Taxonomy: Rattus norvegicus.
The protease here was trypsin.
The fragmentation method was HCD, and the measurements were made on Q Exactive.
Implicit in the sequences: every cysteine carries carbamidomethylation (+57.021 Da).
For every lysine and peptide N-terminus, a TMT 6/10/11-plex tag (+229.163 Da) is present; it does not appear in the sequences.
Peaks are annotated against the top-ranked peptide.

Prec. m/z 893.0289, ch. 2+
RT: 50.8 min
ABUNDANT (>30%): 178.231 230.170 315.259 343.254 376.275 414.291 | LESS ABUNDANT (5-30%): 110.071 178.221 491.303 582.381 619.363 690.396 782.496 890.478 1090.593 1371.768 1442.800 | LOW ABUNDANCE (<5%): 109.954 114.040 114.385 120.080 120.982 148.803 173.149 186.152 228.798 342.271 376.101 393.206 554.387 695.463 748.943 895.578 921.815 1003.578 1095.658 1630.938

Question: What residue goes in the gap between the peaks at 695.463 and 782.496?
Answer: The gap equals 87.033 and corresponds to serine (S), which has a residue mass of 87.032.

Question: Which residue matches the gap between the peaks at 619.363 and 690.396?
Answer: A difference of 71.033 is observed; it matches alanine (A), residue mass 71.037.

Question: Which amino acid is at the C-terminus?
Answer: Lysine (K)

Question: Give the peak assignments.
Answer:
y1 +K 376.275
y2 +D 491.303
y3 +Q 619.363
y4 +A 690.396
y6 +AE 890.478
y8 +SI 1090.593
y11 +PAL 1371.768
y12 +A 1442.800
b1 +I 343.254
b2 +A 414.291
b4 +PA 582.381
b5 +L 695.463
b6 +S 782.496
b7 +I 895.578
b9 +AE 1095.658
a1 315.259
a4 554.387
whole tag 230.170

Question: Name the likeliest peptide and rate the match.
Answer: IAPALSIAEAQDK
Estimated confidence: 99%
Runners-up: n/a

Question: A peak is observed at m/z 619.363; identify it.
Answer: m/z 619.363 represents y3, namely the last 3 residues (QDK), charge 1+.

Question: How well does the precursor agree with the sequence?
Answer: The calculated m/z comes out at 893.0297, for an error of -1.0 ppm.

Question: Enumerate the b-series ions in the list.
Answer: b1, b2, b4, b5, b6, b7 and b9.

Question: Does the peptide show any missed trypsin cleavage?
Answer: No, none.